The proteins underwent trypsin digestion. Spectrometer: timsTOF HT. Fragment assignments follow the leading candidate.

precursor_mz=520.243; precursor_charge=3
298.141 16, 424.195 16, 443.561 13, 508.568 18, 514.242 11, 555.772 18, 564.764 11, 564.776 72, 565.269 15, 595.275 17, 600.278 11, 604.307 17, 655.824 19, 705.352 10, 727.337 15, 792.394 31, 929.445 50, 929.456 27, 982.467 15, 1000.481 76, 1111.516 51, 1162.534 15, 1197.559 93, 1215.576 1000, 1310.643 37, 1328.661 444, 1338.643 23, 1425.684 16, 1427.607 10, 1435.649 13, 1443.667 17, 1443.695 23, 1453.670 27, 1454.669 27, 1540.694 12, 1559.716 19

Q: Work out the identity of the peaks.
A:
604.307 → y6
705.352 → y7
792.394 → y8
929.445 → y9
1000.481 → y10
564.776 → y11^2
1215.576 → y12
1328.661 → y13
443.561 → y13^3
1443.695 → y14
982.467 → y10-H2O
1111.516 → y11-NH3
555.772 → y11-H2O^2
1197.559 → y12-H2O
1310.643 → y13-H2O
655.824 → y13-H2O^2
1425.684 → y14-H2O
514.242 → precursor-H2O^3
424.195 → internal SQAH

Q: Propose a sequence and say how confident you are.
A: DDISQAHSTAQGSNK
Confidence: secure, 99%